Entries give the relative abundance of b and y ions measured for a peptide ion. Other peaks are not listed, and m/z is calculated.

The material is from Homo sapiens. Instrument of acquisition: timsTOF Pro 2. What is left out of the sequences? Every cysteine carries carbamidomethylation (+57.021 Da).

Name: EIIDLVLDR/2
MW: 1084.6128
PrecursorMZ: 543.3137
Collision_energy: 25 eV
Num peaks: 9
243.134 82 b(2)
403.230 64 y(3)
502.298 64 y(4)
584.329 43 b(5)
615.382 70 y(5)
683.397 54 b(6)
730.409 100 y(6)
843.493 78 y(7)
956.578 62 y(8)

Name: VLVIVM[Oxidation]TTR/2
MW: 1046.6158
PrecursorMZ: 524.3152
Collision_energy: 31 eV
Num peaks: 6
312.228 76 b(3)
524.250 59 y(4)
623.318 49 y(5)
736.402 70 y(6)
835.471 100 y(7)
948.555 76 y(8)

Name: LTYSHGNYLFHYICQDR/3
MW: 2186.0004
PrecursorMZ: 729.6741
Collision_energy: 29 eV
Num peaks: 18
378.202 25 b(3)
387.182 81 b(7)^2+
468.714 66 b(8)^2+
569.759 62 y(8)^2+
578.235 47 y(4)
602.293 53 b(5)
659.315 63 b(6)
667.320 96 b(11)^2+
691.319 80 y(5)
748.852 75 b(12)^2+
773.358 66 b(7)
793.364 66 y(12)^2+
854.383 41 y(6)
905.410 66 y(14)^2+
991.441 12 y(7)
1037.465 100 y(16)^2+
1049.505 35 b(9)
1138.510 35 y(8)

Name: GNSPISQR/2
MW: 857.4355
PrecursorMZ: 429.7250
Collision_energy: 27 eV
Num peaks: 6
259.104 72 b(3)
356.156 60 b(4)
390.210 59 y(3)
503.294 50 y(4)
600.346 71 y(5)
687.378 100 y(6)

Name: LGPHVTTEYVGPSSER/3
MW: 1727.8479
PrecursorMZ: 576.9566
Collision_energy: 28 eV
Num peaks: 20
288.143 44 y(5)^2+
391.194 49 y(3)
405.224 45 b(4)
418.219 30 b(8)^2+
478.226 37 y(4)
499.751 55 b(9)^2+
504.293 30 b(5)
549.285 47 b(10)^2+
575.278 37 y(5)
605.341 33 b(6)
632.300 100 y(6)
706.388 35 b(7)
731.352 35 y(13)^2+
731.368 27 y(7)
835.431 33 b(8)
894.432 17 y(8)
998.494 30 b(9)
1023.474 21 y(9)
1097.563 30 b(10)
1615.771 4 y(15)

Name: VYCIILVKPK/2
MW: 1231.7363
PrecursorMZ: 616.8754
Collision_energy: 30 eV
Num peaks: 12
372.261 94 y(3)
423.170 30 b(3)
471.329 41 y(4)
536.254 35 b(4)
584.413 100 y(5)
649.338 61 b(5)
697.497 71 y(6)
762.422 33 b(6)
810.581 55 y(7)
861.490 62 b(7)
970.612 42 y(8)
1133.675 25 y(9)

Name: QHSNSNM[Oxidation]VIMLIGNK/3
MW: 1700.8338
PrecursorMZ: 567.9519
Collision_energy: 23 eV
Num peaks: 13
266.125 79 b(2)
408.159 55 b(7)^2+
431.261 52 y(4)
457.693 83 b(8)^2+
514.235 79 b(9)^2+
544.345 45 y(5)
668.275 64 b(6)
675.386 84 y(6)
788.470 100 y(7)
815.310 87 b(7)
887.538 25 y(8)
914.378 78 b(8)
1027.463 15 b(9)

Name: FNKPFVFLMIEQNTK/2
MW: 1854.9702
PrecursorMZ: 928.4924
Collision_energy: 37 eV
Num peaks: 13
390.214 100 b(3)
487.266 78 b(4)
619.305 98 y(5)
732.389 72 y(6)
733.403 70 b(6)
863.429 57 y(7)
880.472 64 b(7)
976.513 28 y(8)
993.556 77 b(8)
1123.582 41 y(9)
1124.596 46 b(9)
1222.650 5 y(10)
1466.771 53 y(12)

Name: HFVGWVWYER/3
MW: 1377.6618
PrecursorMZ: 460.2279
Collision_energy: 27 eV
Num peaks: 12
285.135 61 b(2)
304.162 30 y(2)
327.156 72 y(4)^2+
384.203 32 b(3)
441.224 76 b(4)
467.225 79 y(3)
498.240 26 y(7)^2+
627.304 100 b(5)
653.304 77 y(4)
726.372 58 b(6)
752.373 8 y(5)
912.452 24 b(7)

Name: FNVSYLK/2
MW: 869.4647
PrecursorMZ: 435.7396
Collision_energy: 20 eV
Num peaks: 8
260.197 43 y(2)
262.119 38 b(2)
361.187 53 b(3)
423.260 23 y(3)
510.292 75 y(4)
609.361 100 y(5)
611.282 22 b(5)
723.404 96 y(6)

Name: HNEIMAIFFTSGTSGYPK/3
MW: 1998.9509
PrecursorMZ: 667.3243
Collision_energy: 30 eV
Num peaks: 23
244.166 37 y(2)
405.202 61 b(7)^2+
407.229 29 y(3)
464.250 33 y(4)
478.737 44 b(8)^2+
494.236 32 b(4)
522.753 46 y(10)^2+
552.271 43 b(9)^2+
596.288 42 y(11)^2+
602.795 35 b(10)^2+
625.276 30 b(5)
652.330 20 y(6)
696.313 55 b(6)
709.352 36 y(7)
796.384 43 y(8)
797.372 27 b(15)^2+
809.397 100 b(7)
810.411 31 y(15)^2+
897.431 71 y(9)
956.466 21 b(8)
1044.500 31 y(10)
1103.534 24 b(9)
1191.568 24 y(11)

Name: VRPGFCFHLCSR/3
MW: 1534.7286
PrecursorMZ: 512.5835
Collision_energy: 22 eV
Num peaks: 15
256.177 65 b(2)
336.666 70 y(5)^2+
422.182 40 y(3)
501.242 72 b(8)^2+
535.266 65 y(4)
557.319 41 b(5)
592.260 58 y(9)^2+
640.787 100 y(10)^2+
672.325 67 y(5)
681.316 63 b(11)^2+
717.350 66 b(6)
864.419 39 b(7)
979.424 57 y(7)
1001.477 31 b(8)
1114.562 47 b(9)